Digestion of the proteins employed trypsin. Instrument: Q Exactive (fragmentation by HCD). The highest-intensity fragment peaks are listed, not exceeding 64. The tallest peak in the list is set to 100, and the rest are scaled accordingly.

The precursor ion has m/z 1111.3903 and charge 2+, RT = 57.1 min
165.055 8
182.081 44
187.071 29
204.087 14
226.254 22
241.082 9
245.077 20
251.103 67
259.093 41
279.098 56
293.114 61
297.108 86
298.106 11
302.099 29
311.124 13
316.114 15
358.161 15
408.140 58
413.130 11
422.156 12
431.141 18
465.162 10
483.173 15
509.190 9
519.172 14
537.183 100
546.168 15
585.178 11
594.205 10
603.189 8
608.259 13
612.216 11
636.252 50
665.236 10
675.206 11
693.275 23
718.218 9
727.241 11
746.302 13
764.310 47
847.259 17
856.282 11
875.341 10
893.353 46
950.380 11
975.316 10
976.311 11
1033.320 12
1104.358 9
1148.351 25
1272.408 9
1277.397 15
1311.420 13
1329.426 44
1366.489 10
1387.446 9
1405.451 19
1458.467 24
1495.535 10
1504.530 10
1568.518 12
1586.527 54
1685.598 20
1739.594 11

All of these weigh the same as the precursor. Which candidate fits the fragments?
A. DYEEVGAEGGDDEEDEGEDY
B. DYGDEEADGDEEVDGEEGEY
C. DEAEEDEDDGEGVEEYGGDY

A, sequence DYEEVGAEGGDDEEDEGEDY. Tally of matched b and y ions: 22 for A, 3 for B and 4 for C.

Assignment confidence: very high, 99%
Annotation: 182.081 = y1, 187.071 = int(EG), 241.082 = int(EE-18), 245.077 = int(DE), 251.103 = a2, 259.093 = int(EE), 279.098 = b2, 293.114 = int(YE), 297.108 = y2, 298.106 = int(EGE-18), 302.099 = int(DEG), 316.114 = int(EGE), 358.161 = int(EEV), 408.140 = b3, 422.156 = int(YEE), 431.141 = int(EDEG), 465.162 = y4-18, 483.173 = y4, 509.190 = a4, 519.172 = b4-18, 537.183 = b4, 594.205 = y5-18, 608.259 = a5, 612.216 = y5, 636.252 = b5, 693.275 = b6, 727.241 = y6, 746.302 = b7-18, 764.310 = b7, 856.282 = y7, 875.341 = b8-18, 893.353 = b8, 950.380 = b9, 1272.408 = y11, 1311.420 = y12-18, 1329.426 = y12, 1366.489 = b13, 1458.467 = y13, 1495.535 = b14, 1568.518 = y15-18, 1586.527 = y15, 1685.598 = y16, 1739.594 = b16